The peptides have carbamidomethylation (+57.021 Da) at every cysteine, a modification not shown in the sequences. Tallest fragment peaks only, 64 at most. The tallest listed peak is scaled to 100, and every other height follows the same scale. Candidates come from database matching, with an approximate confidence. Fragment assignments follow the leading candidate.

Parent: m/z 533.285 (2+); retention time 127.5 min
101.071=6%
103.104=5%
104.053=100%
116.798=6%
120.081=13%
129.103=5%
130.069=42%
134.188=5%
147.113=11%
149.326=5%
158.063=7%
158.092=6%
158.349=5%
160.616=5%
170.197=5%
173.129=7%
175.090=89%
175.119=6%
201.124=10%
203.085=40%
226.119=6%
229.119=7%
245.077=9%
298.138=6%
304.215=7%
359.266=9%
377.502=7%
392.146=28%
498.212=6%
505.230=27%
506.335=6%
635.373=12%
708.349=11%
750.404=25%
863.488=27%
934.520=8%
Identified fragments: 147.11 -> y1 +K | 359.27 -> y3 +LV | 506.34 -> y4 +F | 635.37 -> y5 +E | 750.40 -> y6 +D | 863.49 -> y7 +L | 934.52 -> y8 +A | 203.09 -> b2 +MA | 129.10 -> y1-H2O | 175.09 -> a2 | 201.12 -> int LD-CO | 229.12 -> int LD | 245.08 -> int DE | 392.15 -> int DEF | 505.23 -> int LDEF | 104.05 -> M immonium | 120.08 -> F immonium
Call: MALDEFLVK
Est. probability: 0.99
Formula: C49H80N10O14S | Monoisotopic mass: 1064.5576 Da | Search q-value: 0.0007 | Measured neutral mass: 1064.555 Da | Termini: one end was not made by the enzyme

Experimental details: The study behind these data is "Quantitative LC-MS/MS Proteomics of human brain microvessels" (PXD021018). The biological material was derived from Homo sapiens. Conditions of this sample: material: brain microvessels; extract: tryptic peptides (FASP). Digested with trypsin. Acquisition: HCD on Q Exactive HF.